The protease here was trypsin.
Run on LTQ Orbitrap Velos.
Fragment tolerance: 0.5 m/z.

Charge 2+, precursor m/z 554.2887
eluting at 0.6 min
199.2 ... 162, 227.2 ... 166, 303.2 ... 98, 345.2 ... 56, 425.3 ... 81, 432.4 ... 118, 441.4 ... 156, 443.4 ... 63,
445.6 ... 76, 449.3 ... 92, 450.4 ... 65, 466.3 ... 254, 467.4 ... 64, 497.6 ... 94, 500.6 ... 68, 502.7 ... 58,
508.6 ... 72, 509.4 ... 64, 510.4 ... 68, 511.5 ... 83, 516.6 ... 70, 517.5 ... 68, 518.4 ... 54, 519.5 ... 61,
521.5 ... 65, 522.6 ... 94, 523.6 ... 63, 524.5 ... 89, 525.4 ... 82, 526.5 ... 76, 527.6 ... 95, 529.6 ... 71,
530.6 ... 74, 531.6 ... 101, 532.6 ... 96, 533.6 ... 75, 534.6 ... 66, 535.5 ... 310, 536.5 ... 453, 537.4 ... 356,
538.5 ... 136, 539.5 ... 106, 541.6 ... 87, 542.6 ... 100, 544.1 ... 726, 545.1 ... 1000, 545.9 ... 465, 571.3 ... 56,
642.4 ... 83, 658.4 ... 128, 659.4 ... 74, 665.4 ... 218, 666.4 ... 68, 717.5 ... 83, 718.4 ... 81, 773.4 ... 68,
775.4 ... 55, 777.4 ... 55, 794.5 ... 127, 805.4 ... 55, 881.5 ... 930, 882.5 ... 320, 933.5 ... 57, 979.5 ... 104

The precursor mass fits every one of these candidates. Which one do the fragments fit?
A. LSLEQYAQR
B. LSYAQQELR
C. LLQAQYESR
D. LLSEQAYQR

LLSEQAYQR, candidate D. b and y ions matched to peaks: 9 for A, 3 for B, 6 for C and 14 for D.

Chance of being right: 99%
Fragment annotation:
303.2  y2
466.3  y3
665.4  y5
794.5  y6
881.5  y7
441.4  y7^2
227.2  b2
443.4  b4
571.3  b5
642.4  b6
805.4  b7
933.5  b8
449.3  y3-17
432.4  y7-18^2
425.3  b4-18
199.2  a2
545.1  prec-18^2
467.4  y3 M+1
666.4  y5 M+1
882.5  y7 M+1